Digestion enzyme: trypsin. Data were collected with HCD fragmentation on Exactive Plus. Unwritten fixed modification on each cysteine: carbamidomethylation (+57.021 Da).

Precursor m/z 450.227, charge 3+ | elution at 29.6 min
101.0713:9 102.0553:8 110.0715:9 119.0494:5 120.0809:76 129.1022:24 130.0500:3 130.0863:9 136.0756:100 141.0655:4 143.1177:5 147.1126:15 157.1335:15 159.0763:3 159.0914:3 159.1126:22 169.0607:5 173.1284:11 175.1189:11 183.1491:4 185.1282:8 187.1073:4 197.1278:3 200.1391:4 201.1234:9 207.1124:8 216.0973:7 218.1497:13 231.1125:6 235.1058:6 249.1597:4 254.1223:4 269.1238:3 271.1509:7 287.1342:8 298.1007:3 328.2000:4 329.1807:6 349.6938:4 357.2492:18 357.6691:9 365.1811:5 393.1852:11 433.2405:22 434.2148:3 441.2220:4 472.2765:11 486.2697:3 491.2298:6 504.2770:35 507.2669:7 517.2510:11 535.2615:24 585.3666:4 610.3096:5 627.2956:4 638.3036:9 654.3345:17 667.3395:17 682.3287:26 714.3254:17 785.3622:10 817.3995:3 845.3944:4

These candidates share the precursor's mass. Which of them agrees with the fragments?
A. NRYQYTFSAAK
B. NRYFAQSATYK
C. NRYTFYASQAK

Candidate C, NRYTFYASQAK.

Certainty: 0.99
Matched peaks:
y(1)+	147.1126
y(2)+	218.1497
y(4)+	433.2405
y(5)+	504.2770
y(6)+	667.3395
b(2)+	271.1509
b(3)+	434.2148
b(4)+	535.2615
b(5)+	682.3287
b(6)+	845.3944
y(1)-H2O+	129.1022
y(1)-NH3+	130.0863
y(2)-H2O+	200.1391
y(2)-NH3+	201.1234
y(3)-H2O+	328.2000
y(3)-NH3+	329.1807
y(5)-H2O+	486.2697
b(2)-NH3+	254.1223
b(4)-H2O+	517.2510
a(4)+	507.2669
a(5)+	654.3345
a(6)+	817.3995
internal AS-H2O	141.0655
internal AS	159.0763
internal YA-CO	207.1124
internal SQ	216.0973
internal YA	235.1058
internal ASQ-H2O	269.1238
internal ASQ	287.1342
Imm-Q	101.0713
Imm-F	120.0809
Imm-Y	136.0756